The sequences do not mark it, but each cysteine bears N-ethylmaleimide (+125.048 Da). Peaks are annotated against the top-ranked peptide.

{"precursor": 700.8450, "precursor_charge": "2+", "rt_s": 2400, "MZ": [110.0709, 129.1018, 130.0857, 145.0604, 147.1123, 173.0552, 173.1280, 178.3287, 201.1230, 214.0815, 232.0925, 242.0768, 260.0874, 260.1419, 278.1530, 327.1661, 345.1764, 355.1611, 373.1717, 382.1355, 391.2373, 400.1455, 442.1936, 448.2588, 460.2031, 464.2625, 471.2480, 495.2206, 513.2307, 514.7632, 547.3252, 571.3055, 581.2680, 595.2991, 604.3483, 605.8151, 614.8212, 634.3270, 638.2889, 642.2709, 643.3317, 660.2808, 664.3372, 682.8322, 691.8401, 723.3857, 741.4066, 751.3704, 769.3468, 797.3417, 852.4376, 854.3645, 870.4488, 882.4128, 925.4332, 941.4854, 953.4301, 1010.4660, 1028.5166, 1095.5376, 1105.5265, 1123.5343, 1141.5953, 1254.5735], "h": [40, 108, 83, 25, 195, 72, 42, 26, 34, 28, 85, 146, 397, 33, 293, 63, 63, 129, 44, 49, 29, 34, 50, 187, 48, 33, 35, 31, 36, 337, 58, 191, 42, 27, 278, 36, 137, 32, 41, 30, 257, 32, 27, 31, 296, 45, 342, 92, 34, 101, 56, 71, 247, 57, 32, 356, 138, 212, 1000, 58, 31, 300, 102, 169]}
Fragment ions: imm H (110.0709) | y1-H2O (129.1018) | y1-NH3 (130.0857) | a2 (145.0604) | y1 (147.1123) | b2 (173.0552) | internal SI-CO (173.1280) | internal SI (201.1230) | a3 (232.0925) | b3-H2O (242.0768) | b3 (260.0874) | y2-H2O (260.1419) | y2 (278.1530) | a4 (345.1764) | b4-H2O (355.1611) | b4 (373.1717) | b5-H2O (442.1936) | b5 (460.2031) | y9(2+) (471.2480) | b6-H2O (513.2307) | y10(2+) (514.7632) | y5 (547.3252) | y11(2+) (571.3055) | y6 (604.3483) | y12-H2O(2+) (605.8151) | y12(2+) (614.8212) | y13-H2O(2+) (634.3270) | b7-H2O (642.2709) | y13(2+) (643.3317) | b7 (660.2808) | parent-H2O(2+) (691.8401) | y7 (741.4066) | a8 (769.3468) | b8 (797.3417) | y8-H2O (852.4376) | b9 (854.3645) | y8 (870.4488) | y9 (941.4854) | y10 (1028.5166) | a12 (1095.5376) | b12-H2O (1105.5265) | b12 (1123.5343) | y11 (1141.5953) | b13 (1254.5735)
Candidate: DGSISAEHGLGVMK
ID confidence: 99%
Alternative assignments: -
Modifications: none; Elemental formula: C58H97N17O21S; Bond coverage: 11 of 13; Protein match: D-lactate dehydrogenase 2, mitochondrial (Rt10032_c01g0437, A0A511K7V7); Position in protein: 522-535; Species: Rhodotorula toruloides; Precursor neutral mass: 1399.675 Da

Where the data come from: Species listed for the study: Yarrowia lipolytica and Rhodotorula toruloides. Sample details: strain: IFO0880; material: cells; method: label-free data-dependent acquisition, Orbitrap Fusion Lumos. Protease: trypsin. Acquired with HCD fragmentation.